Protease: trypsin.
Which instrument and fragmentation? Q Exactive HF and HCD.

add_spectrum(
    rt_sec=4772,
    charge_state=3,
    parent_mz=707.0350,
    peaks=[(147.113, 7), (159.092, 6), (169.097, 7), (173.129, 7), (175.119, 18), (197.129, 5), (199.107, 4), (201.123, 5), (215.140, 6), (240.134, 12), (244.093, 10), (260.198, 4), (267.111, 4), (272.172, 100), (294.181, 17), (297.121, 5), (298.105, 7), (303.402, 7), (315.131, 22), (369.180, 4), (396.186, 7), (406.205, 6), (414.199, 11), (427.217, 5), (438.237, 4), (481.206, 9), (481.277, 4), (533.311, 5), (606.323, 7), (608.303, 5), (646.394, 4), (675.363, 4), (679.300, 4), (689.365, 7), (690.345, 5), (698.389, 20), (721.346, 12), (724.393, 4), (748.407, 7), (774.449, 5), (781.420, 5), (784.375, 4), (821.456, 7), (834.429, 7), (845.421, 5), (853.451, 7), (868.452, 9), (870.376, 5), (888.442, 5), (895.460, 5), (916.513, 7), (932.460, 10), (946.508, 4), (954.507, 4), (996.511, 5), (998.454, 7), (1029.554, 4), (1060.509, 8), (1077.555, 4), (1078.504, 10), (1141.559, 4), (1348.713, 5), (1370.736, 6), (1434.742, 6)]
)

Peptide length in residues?
It contains 20 residues.

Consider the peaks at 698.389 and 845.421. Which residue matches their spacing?
The spacing comes out at 147.032. That corresponds to methionine (M) with oxidation, residue mass 147.035.

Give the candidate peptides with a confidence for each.
* QDAVPPVPAALQSM[+15.9949]PTLDPR, high, 99%

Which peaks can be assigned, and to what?
169.097 → internal PA
175.119 → y1
197.129 → internal VP
199.107 → internal PT
215.140 → internal TL
240.134 → internal PAA
244.093 → b2
272.172 → y2
294.181 → internal VPP
297.121 → b3-H2O
298.105 → b3-NH3
315.131 → b3
396.186 → b4-H2O
414.199 → b4
427.217 → internal PTLD
481.277 → internal PAALQ
533.311 → internal PPVPAA
608.303 → b6
689.365 → b7-H2O
690.345 → b7-NH3
698.389 → y6
781.420 → y7-CH4SO
821.456 → y16-CH4SO^2
845.421 → y7
853.451 → y16^2
868.452 → y8-CH4SO
932.460 → y8
946.508 → b10
996.511 → y9-CH4SO
1060.509 → y9

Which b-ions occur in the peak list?
b2, b3, b4, b6 and b10.

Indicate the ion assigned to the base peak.
What appears at m/z 272.172 is y2, namely the last 2 residues (PR), charge 1+.